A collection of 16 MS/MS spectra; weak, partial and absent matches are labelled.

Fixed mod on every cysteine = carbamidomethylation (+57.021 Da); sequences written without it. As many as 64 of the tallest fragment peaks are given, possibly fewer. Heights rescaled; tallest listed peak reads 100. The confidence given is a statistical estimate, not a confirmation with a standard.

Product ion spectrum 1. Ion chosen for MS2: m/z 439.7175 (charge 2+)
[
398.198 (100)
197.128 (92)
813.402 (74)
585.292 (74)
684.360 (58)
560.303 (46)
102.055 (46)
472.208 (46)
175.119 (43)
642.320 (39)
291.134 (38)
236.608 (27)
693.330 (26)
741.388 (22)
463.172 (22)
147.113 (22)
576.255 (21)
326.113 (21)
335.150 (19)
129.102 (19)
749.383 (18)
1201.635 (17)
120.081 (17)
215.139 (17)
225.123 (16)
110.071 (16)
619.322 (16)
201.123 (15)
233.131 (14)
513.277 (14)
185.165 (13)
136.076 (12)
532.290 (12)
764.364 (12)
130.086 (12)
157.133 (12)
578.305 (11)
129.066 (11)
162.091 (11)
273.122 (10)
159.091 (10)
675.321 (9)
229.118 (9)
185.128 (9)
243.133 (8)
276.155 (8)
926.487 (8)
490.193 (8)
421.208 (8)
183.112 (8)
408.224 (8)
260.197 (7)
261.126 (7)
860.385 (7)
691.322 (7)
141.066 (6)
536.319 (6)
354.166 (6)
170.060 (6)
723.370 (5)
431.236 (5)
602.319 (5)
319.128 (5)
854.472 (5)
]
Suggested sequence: [+26.0157]-EYGNIEK
Probability: 0.35
Peak identities:
m/z 102.06: imm. E
m/z 129.10: y1-H2O
m/z 130.09: y1-NH3
m/z 136.08: imm. Y
m/z 147.11: y1
m/z 276.16: y2
m/z 291.13: a2
m/z 319.13: b2
m/z 490.19: b4
m/z 560.30: y5
m/z 723.37: y6

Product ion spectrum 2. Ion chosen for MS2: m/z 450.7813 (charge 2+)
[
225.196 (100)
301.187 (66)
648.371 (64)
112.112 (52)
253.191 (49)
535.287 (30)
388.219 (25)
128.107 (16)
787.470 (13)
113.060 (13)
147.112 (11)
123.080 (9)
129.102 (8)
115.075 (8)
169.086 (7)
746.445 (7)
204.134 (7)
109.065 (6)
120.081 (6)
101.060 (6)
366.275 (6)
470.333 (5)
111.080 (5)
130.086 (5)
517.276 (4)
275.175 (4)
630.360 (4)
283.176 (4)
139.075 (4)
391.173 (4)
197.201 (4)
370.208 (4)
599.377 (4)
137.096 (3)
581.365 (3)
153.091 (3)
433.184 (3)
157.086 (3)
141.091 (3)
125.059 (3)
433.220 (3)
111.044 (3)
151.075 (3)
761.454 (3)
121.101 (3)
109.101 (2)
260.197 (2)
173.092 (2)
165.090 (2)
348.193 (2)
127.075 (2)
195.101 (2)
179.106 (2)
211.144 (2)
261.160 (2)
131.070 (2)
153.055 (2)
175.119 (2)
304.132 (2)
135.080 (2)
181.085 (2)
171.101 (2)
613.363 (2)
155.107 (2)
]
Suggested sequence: [+26.0157]-LLIFSPGK
Probability: 0.55
Runners-up: [+26.0157]-LLLFSPGK (prob. 0.25)
The I/L forms fit the peaks equally well.
Peak identities for the first candidate:
m/z 112.11: a1
m/z 120.08: imm. F
m/z 129.10: y1-H2O
m/z 130.09: y1-NH3
m/z 147.11: y1
m/z 204.13: y2
m/z 225.20: a2
m/z 253.19: b2
m/z 261.16: int(IF)
m/z 283.18: y3-H2O
m/z 301.19: y3
m/z 348.19: int(IFS)
m/z 366.28: b3
m/z 370.21: y4-H2O
m/z 388.22: y4
m/z 517.28: y5-H2O
m/z 535.29: y5
m/z 630.36: y6-H2O
m/z 648.37: y6
m/z 761.45: y7

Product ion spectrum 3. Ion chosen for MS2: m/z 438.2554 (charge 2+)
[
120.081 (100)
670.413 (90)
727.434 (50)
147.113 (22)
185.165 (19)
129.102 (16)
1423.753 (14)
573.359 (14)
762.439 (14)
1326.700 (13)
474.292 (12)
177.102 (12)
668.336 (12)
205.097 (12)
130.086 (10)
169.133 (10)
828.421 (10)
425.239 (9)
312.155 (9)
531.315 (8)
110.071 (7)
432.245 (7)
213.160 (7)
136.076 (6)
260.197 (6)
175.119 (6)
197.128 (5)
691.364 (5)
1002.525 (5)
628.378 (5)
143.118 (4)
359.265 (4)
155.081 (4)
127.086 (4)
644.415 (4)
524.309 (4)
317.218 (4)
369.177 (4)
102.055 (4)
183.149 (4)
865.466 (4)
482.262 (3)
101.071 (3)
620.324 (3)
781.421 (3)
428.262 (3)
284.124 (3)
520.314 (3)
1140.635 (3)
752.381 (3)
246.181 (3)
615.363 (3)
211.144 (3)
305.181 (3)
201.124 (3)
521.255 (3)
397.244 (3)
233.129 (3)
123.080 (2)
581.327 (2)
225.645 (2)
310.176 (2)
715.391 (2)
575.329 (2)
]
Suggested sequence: FGPVDLVK as its M+1 isotope
Probability: 0.99
Peak identities:
m/z 120.08: imm. F
m/z 127.09: int(GP-CO)
m/z 129.10: y1-H2O
m/z 130.09: y1-NH3
m/z 147.11: y1
m/z 155.08: int(GP)
m/z 169.13: int(PV-CO)
m/z 177.10: a2
m/z 185.17: int(LV-CO)
m/z 197.13: int(PV)
m/z 205.10: b2
m/z 213.16: int(LV)
m/z 246.18: y2
m/z 312.16: int(PVD)
m/z 359.27: y3
m/z 369.18: int(GPVD)
m/z 425.24: int(PVDL)
m/z 474.29: y4
m/z 524.31: int(PVDLV)
m/z 573.36: y5
m/z 670.41: y6
m/z 727.43: y7

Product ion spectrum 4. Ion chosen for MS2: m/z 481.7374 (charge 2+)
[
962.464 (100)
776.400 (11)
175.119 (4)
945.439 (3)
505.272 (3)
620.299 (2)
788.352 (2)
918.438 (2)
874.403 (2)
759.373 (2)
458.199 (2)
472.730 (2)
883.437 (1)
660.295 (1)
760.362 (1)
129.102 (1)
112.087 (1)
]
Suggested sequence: ADRDTTQR
Probability: 0.99
Peak identities:
m/z 112.09: imm. R-NH3
m/z 175.12: y1
m/z 458.20: b4
m/z 472.73: prec-H2O++
m/z 505.27: y4
m/z 620.30: y5
m/z 660.30: b6
m/z 759.37: y6-NH3
m/z 760.36: a7
m/z 776.40: y6
m/z 788.35: b7
m/z 874.40: y7-NH3
m/z 962.46: prec

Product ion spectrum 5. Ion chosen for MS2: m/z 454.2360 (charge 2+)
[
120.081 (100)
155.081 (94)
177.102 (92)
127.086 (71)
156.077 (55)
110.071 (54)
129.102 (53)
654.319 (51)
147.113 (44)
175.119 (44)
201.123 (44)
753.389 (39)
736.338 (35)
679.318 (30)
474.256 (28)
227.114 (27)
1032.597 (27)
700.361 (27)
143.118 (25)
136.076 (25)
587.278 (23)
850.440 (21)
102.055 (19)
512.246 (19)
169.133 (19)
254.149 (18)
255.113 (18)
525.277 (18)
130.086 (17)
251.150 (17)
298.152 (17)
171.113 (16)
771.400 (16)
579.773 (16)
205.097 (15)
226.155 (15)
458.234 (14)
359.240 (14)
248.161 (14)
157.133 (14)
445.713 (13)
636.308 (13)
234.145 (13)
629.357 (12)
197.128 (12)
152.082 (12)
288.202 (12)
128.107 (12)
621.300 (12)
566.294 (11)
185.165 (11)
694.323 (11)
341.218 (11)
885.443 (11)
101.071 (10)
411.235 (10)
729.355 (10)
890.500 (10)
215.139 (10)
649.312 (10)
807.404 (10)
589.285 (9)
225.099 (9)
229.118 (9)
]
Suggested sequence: GPVENLAAH
Probability: 0.99
Peak identities:
m/z 102.06: imm. E
m/z 110.07: imm. H
m/z 127.09: a2
m/z 155.08: b2
m/z 156.08: y1
m/z 226.16: a3
m/z 227.11: y2
m/z 254.15: b3
m/z 298.15: y3
m/z 411.24: y4
m/z 525.28: y5
m/z 636.31: y6-H2O
m/z 654.32: y6
m/z 753.39: y7
m/z 850.44: y8

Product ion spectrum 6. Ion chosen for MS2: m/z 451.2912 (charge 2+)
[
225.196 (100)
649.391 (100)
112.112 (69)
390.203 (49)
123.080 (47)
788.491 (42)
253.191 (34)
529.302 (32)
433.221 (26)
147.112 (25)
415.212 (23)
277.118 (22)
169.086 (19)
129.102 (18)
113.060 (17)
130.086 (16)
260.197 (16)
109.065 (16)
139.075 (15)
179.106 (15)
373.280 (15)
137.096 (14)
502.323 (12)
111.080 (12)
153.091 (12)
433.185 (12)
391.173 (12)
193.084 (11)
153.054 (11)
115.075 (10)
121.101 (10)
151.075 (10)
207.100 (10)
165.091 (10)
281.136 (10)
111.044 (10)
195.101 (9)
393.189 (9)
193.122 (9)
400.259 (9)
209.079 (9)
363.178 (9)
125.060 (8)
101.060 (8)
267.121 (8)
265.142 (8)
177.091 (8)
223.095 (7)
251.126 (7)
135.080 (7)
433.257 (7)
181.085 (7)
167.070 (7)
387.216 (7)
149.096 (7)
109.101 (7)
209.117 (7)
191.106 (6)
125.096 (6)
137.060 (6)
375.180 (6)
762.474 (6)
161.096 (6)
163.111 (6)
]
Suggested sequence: [+26.0157]-LLFELLK
Probability: 0.75
Peak identities:
m/z 112.11: a1
m/z 129.10: y1-H2O
m/z 130.09: y1-NH3
m/z 147.11: y1
m/z 225.20: a2
m/z 253.19: b2
m/z 260.20: y2
m/z 373.28: y3
m/z 390.20: int(LFE)
m/z 400.26: b3
m/z 502.32: y4
m/z 529.30: b4
m/z 649.39: y5
m/z 762.47: y6

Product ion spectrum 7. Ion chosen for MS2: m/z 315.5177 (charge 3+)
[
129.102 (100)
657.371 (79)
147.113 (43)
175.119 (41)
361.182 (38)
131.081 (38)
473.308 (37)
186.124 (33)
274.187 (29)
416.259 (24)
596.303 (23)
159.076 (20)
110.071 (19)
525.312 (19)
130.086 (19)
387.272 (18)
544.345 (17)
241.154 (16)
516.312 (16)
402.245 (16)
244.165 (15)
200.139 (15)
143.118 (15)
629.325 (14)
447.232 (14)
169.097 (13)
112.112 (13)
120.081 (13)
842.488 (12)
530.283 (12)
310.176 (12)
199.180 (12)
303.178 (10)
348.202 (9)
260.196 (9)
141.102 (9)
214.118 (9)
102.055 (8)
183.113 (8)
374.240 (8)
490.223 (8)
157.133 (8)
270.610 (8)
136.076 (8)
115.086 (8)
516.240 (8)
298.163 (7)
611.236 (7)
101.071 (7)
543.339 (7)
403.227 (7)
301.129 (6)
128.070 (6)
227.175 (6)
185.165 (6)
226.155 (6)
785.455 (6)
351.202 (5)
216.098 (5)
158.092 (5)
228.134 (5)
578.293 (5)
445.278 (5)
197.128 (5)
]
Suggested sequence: TGKPLHYK as its M+1 isotope
Probability: 0.99
Peak identities:
m/z 110.07: imm. H
m/z 129.10: y1-H2O
m/z 130.09: y1-NH3
m/z 131.08: a2
m/z 136.08: imm. Y
m/z 147.11: y1
m/z 159.08: b2
m/z 310.18: y2
m/z 348.20: int(PLH)
m/z 447.23: y3
m/z 657.37: y5
m/z 842.49: y7

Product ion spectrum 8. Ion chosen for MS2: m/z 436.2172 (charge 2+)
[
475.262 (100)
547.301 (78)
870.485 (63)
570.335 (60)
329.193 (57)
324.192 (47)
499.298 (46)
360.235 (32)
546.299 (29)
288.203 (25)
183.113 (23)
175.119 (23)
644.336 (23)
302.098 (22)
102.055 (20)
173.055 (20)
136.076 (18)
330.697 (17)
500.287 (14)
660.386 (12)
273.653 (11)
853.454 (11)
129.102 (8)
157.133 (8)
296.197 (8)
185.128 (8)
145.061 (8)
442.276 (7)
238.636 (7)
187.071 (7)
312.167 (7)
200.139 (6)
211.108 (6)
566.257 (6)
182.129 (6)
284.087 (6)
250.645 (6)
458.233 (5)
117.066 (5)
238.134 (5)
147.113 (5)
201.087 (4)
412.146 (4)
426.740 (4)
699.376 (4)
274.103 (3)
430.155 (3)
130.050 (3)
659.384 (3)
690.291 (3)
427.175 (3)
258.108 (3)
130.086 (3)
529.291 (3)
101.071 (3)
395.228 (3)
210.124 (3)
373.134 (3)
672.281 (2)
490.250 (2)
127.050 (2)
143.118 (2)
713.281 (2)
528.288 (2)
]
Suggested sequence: DGEAGIPGR
Probability: 0.75
Peak identities:
m/z 102.06: imm. E
m/z 145.06: a2
m/z 173.06: b2
m/z 175.12: y1
m/z 258.11: int(GEA)
m/z 274.10: a3
m/z 284.09: b3-H2O
m/z 302.10: b3
m/z 312.17: y3-NH3
m/z 329.19: y3
m/z 373.13: b4
m/z 412.15: b5-H2O
m/z 430.16: b5
m/z 442.28: y4
m/z 499.30: y5
m/z 570.34: y6
m/z 699.38: y7

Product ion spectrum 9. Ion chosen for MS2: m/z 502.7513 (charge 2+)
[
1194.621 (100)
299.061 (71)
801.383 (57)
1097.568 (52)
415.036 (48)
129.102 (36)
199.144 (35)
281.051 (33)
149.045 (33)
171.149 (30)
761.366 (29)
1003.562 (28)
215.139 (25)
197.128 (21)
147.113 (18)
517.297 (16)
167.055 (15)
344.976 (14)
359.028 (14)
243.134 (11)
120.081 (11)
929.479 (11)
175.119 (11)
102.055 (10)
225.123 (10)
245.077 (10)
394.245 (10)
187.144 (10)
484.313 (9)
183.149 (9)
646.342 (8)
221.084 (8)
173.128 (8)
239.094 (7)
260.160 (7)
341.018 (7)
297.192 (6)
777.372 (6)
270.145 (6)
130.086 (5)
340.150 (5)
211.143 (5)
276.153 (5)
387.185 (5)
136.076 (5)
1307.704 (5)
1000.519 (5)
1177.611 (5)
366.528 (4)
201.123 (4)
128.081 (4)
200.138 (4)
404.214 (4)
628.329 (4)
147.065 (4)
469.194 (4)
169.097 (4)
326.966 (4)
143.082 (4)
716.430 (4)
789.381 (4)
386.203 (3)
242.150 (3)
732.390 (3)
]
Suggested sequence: ELDELQEK as its M+1 isotope
Probability: 0.99
Peak identities:
m/z 102.06: a1
m/z 129.10: y1-H2O
m/z 130.09: y1-NH3
m/z 147.11: y1
m/z 215.14: a2
m/z 225.12: b2-H2O
m/z 243.13: b2
m/z 276.15: y2
m/z 340.15: b3-H2O
m/z 386.20: y3-H2O
m/z 387.19: y3-NH3
m/z 404.21: y3
m/z 469.19: b4-H2O
m/z 517.30: y4
m/z 628.33: y5-H2O
m/z 646.34: y5
m/z 761.37: y6

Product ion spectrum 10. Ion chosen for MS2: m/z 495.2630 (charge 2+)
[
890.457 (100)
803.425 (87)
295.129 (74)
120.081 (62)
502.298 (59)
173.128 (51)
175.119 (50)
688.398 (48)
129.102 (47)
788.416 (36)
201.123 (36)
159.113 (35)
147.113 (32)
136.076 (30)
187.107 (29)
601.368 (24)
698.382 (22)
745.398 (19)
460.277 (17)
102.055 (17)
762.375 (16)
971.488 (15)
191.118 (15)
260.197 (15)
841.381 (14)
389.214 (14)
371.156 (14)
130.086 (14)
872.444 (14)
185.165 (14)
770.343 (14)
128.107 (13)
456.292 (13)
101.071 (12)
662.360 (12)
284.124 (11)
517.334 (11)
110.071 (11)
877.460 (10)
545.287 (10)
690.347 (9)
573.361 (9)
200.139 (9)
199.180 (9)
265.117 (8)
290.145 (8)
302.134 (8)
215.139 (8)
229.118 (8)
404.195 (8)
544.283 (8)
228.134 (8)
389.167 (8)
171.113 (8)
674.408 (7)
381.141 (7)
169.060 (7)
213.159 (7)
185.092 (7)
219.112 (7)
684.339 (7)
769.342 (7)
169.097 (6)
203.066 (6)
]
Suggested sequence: VSDSVLVDR
Probability: 0.90
Peak identities:
m/z 159.11: a2
m/z 169.10: b2-H2O
m/z 175.12: y1
m/z 187.11: b2
m/z 284.12: b3-H2O
m/z 290.15: y2
m/z 302.13: b3
m/z 371.16: b4-H2O
m/z 389.17: b4
m/z 389.21: y3
m/z 502.30: y4
m/z 601.37: y5
m/z 688.40: y6
m/z 803.43: y7
m/z 872.44: y8-H2O
m/z 890.46: y8

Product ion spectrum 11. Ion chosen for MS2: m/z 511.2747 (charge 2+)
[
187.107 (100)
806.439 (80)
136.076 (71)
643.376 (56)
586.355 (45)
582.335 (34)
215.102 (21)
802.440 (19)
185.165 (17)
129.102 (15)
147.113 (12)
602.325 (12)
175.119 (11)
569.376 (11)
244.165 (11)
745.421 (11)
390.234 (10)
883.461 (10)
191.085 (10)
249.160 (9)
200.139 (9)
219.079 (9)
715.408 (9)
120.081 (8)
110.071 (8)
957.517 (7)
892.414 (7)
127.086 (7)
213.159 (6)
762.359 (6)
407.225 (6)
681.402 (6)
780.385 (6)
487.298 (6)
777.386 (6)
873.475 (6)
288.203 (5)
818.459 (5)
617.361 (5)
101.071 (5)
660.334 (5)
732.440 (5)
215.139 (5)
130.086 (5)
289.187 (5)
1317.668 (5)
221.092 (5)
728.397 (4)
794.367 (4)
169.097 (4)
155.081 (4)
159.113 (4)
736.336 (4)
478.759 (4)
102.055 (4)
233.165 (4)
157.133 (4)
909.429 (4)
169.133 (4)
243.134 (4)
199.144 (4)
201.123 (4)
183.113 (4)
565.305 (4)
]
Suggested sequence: DVYGPVTAAK as its M+1 isotope
Probability: 0.99
Peak identities:
m/z 127.09: int(GP-CO)
m/z 129.10: y1-H2O
m/z 130.09: y1-NH3
m/z 136.08: imm. Y
m/z 147.11: y1
m/z 155.08: int(GP)
m/z 187.11: a2
m/z 200.14: y2-H2O
m/z 201.12: y2-NH3
m/z 215.10: b2
m/z 221.09: int(YG)
m/z 289.19: y3
m/z 390.23: y4
m/z 586.36: y6
m/z 643.38: y7
m/z 806.44: y8

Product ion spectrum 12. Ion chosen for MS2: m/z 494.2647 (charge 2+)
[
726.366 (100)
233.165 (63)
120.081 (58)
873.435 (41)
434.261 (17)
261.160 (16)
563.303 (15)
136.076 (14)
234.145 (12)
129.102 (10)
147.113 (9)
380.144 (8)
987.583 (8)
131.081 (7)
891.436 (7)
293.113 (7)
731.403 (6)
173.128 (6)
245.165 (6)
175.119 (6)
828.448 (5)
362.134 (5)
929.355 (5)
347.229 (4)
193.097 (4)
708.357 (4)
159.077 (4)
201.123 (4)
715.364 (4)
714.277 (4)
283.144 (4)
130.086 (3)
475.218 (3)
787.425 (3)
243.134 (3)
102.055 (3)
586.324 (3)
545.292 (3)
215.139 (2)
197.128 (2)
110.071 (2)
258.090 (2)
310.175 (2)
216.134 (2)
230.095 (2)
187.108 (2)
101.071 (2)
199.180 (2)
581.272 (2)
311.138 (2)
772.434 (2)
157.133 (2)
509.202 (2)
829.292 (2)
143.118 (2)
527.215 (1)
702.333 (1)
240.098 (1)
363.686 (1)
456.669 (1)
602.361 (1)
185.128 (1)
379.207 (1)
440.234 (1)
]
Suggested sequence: LFYESLSK as its M+1 isotope
Probability: 0.99
Peak identities:
m/z 102.06: imm. E
m/z 120.08: imm. F
m/z 129.10: y1-H2O
m/z 130.09: y1-NH3
m/z 136.08: imm. Y
m/z 147.11: y1
m/z 173.13: int(SL-CO)
m/z 201.12: int(SL)
m/z 216.13: y2-H2O
m/z 233.17: a2
m/z 234.15: y2
m/z 261.16: b2
m/z 283.14: int(FY-CO)
m/z 293.11: int(YE)
m/z 311.14: int(FY)
m/z 347.23: y3
m/z 362.13: int(YES-H2O)
m/z 363.69: y6++
m/z 380.14: int(YES)
m/z 434.26: y4
m/z 527.22: int(FYES)
m/z 545.29: y5-H2O
m/z 563.30: y5
m/z 708.36: y6-H2O
m/z 726.37: y6
m/z 873.44: y7

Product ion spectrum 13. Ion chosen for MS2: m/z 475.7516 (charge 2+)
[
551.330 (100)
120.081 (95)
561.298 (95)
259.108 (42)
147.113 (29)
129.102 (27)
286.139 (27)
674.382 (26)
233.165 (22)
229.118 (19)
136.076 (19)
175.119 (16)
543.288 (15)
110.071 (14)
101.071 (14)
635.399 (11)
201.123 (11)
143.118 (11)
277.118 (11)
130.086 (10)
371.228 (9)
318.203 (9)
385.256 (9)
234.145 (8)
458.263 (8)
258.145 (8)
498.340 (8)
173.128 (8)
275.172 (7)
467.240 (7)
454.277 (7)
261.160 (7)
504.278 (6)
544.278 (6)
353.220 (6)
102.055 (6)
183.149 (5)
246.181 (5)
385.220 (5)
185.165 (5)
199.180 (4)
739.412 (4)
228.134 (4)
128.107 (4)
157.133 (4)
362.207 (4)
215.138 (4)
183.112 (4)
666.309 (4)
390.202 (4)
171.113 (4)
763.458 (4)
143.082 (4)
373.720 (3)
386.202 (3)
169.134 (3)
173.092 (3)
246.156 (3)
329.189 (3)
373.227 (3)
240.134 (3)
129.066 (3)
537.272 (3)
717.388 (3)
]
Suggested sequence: [+42.0106]-SFIGTQQK
Probability: 0.90
Peak identities:
m/z 101.07: imm. Q
m/z 102.06: a1
m/z 120.08: imm. F
m/z 129.10: y1-H2O
m/z 130.09: y1-NH3
m/z 143.12: int(IG-CO)
m/z 147.11: y1
m/z 171.11: int(IG)
m/z 233.17: int(FI-CO)
m/z 258.15: y2-NH3
m/z 259.11: b2-H2O
m/z 261.16: int(FI)
m/z 275.17: y2
m/z 277.12: b2
m/z 362.21: a3
m/z 385.22: y3-H2O
m/z 386.20: y3-NH3
m/z 390.20: b3
m/z 467.24: prec-NH3++
m/z 504.28: y4
m/z 543.29: y5-H2O
m/z 561.30: y5
m/z 674.38: y6

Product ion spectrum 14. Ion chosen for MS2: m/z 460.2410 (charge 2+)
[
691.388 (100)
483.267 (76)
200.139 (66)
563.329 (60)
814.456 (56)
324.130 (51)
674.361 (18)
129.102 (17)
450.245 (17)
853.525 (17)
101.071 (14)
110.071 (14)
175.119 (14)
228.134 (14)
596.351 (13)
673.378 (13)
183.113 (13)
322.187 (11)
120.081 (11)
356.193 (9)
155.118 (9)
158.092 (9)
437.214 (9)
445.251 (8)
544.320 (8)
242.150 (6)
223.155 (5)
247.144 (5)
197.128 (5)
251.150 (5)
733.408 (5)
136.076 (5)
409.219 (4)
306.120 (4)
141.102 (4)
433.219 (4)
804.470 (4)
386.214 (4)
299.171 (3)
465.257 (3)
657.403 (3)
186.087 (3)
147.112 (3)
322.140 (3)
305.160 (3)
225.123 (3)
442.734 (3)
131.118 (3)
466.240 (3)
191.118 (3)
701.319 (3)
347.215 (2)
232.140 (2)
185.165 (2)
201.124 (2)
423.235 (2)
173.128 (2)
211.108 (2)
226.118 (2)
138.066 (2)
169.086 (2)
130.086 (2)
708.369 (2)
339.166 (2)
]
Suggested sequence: DAHIPPGGR
Probability: 0.99
Peak identities:
m/z 110.07: imm. H
m/z 158.09: y1-NH3
m/z 175.12: y1
m/z 232.14: y2
m/z 306.12: b3-H2O
m/z 322.19: int(AHI)
m/z 324.13: b3
m/z 386.21: y4
m/z 409.22: a4
m/z 437.21: b4
m/z 466.24: y5-NH3
m/z 483.27: y5
m/z 596.35: y6
m/z 733.41: y7

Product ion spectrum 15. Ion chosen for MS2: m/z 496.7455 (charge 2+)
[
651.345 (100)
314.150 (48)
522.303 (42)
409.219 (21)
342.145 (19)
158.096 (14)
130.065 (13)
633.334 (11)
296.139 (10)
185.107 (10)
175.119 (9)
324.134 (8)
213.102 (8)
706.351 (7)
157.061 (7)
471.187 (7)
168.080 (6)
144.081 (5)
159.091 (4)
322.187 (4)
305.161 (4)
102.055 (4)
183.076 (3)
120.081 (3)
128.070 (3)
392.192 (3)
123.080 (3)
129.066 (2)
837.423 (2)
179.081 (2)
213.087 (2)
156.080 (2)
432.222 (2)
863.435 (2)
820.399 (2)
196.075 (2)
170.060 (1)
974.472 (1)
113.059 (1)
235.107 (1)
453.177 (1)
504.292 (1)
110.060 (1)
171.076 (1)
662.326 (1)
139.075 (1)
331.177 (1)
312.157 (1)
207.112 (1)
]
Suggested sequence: [+26.0157]-EWELSFR
Probability: 0.85
Peak identities:
m/z 102.06: imm. E
m/z 120.08: imm. F
m/z 128.07: a1
m/z 159.09: imm. W
m/z 175.12: y1
m/z 207.11: int(SF-CO)
m/z 235.11: int(SF)
m/z 305.16: y2-NH3
m/z 314.15: a2
m/z 322.19: y2
m/z 324.13: b2-H2O
m/z 342.15: b2
m/z 392.19: y3-NH3
m/z 409.22: y3
m/z 453.18: b3-H2O
m/z 471.19: b3
m/z 504.29: y4-H2O
m/z 522.30: y4
m/z 633.33: y5-H2O
m/z 651.35: y5
m/z 820.40: y6-NH3
m/z 837.42: y6

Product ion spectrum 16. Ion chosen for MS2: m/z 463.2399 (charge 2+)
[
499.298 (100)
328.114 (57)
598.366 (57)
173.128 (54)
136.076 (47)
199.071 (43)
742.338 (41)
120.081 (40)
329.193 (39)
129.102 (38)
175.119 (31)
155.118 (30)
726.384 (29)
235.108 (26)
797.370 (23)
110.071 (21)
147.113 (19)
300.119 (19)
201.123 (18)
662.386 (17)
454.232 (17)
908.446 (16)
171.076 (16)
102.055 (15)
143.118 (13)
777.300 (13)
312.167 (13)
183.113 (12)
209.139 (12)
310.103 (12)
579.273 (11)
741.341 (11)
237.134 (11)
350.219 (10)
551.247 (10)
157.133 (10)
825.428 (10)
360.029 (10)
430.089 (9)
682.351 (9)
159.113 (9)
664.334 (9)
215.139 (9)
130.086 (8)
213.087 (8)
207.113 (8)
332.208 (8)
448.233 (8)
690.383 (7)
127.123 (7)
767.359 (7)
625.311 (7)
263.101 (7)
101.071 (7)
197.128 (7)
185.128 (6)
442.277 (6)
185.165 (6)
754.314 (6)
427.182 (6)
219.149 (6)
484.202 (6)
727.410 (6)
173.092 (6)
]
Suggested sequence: [+26.0157]-DGEVGIPGR
Probability: 0.85
Peak identities:
m/z 102.06: imm. E
m/z 171.08: a2
m/z 175.12: y1
m/z 199.07: b2
m/z 300.12: a3
m/z 310.10: b3-H2O
m/z 312.17: y3-NH3
m/z 328.11: b3
m/z 329.19: y3
m/z 427.18: b4
m/z 442.28: y4
m/z 454.23: prec-H2O++
m/z 484.20: b5
m/z 499.30: y5
m/z 579.27: b6-H2O
m/z 598.37: y6
m/z 727.41: y7

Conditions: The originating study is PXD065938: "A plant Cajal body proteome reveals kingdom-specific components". The specimen is from Nicotiana benthamiana. Cleavage enzyme: trypsin. The peak lists were processed by MaxQuant, which moves fragments of known charge to their 1+ m/z.